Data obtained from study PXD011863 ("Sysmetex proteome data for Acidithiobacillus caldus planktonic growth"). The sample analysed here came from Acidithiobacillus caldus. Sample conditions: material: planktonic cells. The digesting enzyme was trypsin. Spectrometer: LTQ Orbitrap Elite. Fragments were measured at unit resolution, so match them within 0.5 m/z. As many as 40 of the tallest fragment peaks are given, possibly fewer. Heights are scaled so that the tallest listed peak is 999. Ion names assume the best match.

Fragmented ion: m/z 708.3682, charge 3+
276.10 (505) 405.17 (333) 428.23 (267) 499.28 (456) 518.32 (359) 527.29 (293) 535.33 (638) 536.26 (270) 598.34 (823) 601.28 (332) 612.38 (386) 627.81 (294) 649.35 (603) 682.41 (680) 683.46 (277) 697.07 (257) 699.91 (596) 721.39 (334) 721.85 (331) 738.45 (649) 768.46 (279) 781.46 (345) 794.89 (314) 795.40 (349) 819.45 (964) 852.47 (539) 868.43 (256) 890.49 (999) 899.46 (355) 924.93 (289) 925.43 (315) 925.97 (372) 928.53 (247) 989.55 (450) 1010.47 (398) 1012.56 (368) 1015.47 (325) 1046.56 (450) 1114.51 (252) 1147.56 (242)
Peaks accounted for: y4+ (535.33) | y5+ (682.41) | y6+ (781.46) | y7+ (928.53) | y9+ (1114.51) | b12++ (598.34) | b14++ (721.39) | b15++ (794.89) | b16++ (868.43) | b17++ (925.43) | y4+ 13C (536.26) | y5+ 13C (683.46)
Putative IDs: {"NPLLDQAEAGGEFVFFIQK": 0.90}
Mods: none; Cleavages seen: 7 of 18; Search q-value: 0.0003; Observed mass: 2122.083 Da; Residues whose order the peaks leave open: N1-G10, G11-E12, Q18-K19